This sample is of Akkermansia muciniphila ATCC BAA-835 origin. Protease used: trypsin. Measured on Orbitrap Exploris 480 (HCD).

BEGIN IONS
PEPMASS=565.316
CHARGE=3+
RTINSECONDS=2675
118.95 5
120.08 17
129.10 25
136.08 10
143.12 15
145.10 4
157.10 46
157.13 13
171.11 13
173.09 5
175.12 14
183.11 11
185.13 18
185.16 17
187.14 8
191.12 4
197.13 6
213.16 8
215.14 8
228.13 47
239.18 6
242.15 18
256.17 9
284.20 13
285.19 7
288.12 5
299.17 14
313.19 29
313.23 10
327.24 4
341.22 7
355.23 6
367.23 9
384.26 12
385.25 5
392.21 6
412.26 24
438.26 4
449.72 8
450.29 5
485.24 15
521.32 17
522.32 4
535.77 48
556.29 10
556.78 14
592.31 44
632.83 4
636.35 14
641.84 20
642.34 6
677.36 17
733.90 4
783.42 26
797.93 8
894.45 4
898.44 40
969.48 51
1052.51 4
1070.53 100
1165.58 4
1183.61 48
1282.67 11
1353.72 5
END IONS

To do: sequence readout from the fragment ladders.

Precursor record: m/z 565.316 | charge 3+ | neutral mass 1692.926 Da.

y ladder, read from the C-terminal end, beginning with water plus a proton (19.018):
y1 175.12: +156.10 = R
y3 450.29: +275.17 = a gap that may be F + K (this step gives no order)
y4 521.32: +71.03 = A
y5 636.35: +115.03 = D
y6 783.42: +147.07 = F
y7 898.44: +115.02 = D
y8 969.48: +71.04 = A
y9 1070.53: +101.05 = T
y10 1183.61: +113.08 = L/I
y11 1282.67: +99.06 = V
y12 1353.72: +71.05 = A
Subtract the last y ion from the whole peptide (MH+): 340.21 = a stretch that the mass alone does not identify

b ions read from the N-terminal end; the starting point is a proton (1.007):
b 157.10: +156.09 = a gap that may be R, or G + V (this step gives no order)
b 228.13: +71.03 = A
b 341.22: +113.09 = L/I
b 412.26: +71.04 = A

The steps fix {156.09}ALAVLTADFDA{275.17}R, where a mass stands for residues that they leave open. Each L may be isoleucine.

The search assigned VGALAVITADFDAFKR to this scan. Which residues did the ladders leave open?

Gap 156.09 -> VG (156.090)
Gap 275.17 -> FK (275.163)
Whole peptide: calculated 1692.920 Da, measured 1692.926.

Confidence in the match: 0.99
Ions assigned: {"y(1) +R": 175.12, "y(3) +FK": 450.29, "y(4) +A": 521.32, "y(5) +D": 636.35, "y(6) +F": 783.42, "y(6)++": 392.21, "y(7) +D": 898.44, "y(7)++": 449.72, "y(8) +A": 969.48, "y(8)++": 485.24, "y(9) +T": 1070.53, "y(9)++": 535.77, "y(10) +I": 1183.61, "y(10)++": 592.31, "y(11) +V": 1282.67, "y(11)++": 641.84, "y(12) +A": 1353.72, "y(12)++": 677.36, "y(13)++ +L": 733.90, "y(15)++ +GA": 797.93, "b(2) +VG": 157.10, "b(3) +A": 228.13, "b(4) +L": 341.22, "b(5) +A": 412.26, "y(11)-H2O++": 632.83, "a(2)": 129.10, "a(4)": 313.23, "a(5)": 384.26, "internal-AV-CO": 143.12, "internal-TA-CO": 145.10, "internal-AL-CO": 157.13, "internal-AV": 171.11, "internal-TA": 173.09, "internal-AL": 185.13, "internal-VI-CO": 185.16, "internal-IT-CO": 187.14, "internal-IT-H2O": 197.13, "internal-VI": 213.16, "internal-IT": 215.14, "internal-GAL": 242.15, "internal-ALA": 256.17, "internal-LAV": 284.20, "internal-TAD": 288.12, "internal-GALA": 313.19, "internal-ALAV": 355.23, "internal-AVIT": 385.25, "Imm-F": 120.08}